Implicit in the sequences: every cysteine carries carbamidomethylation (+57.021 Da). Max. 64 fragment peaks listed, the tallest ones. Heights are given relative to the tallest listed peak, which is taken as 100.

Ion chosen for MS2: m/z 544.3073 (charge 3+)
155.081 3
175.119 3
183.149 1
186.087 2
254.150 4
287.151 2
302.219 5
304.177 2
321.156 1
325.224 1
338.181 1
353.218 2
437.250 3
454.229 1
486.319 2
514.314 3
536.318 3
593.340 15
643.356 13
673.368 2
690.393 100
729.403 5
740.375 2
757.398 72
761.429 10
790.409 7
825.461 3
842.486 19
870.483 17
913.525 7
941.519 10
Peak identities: 175.119 [y1+ +R]; 338.181 [y2+ +Y]; 437.250 [y3+ +V]; 536.318 [y4+ +V]; 593.340 [y5+ +G]; 690.393 [y6+ +P]; 761.429 [y7+ +A]; 304.177 [b2+ +FR]; 514.314 [b4+ +PI]; 643.356 [b5+ +E]; 757.398 [b6+ +N]; 870.483 [b7+ +I]; 941.519 [b8+ +A]; 321.156 [y2-NH3+]; 673.368 [y6-NH3+]; 287.151 [b2-NH3+]; 740.375 [b6-NH3+]; 486.319 [a4+]; 729.403 [a6+]; 842.486 [a7+]; 913.525 [a8+]; 155.081 [internal PG]; 254.150 [internal PGV]; 353.218 [internal PGVV]; 454.229 [internal PIEN]
Ranked matches:
* FRPIENIAPGVVYR	0.99
Calculated monoisotopic mass: 1629.8991 Da; Precursor error: +0.6 ppm; Matched intensity: 94%; Bonds covered: 11 of 13; Observed mass: 1629.900 Da

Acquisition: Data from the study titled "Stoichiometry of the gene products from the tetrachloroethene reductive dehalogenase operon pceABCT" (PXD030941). The sample was digested using trypsin. Instrument for these spectra: Orbitrap Exploris 480.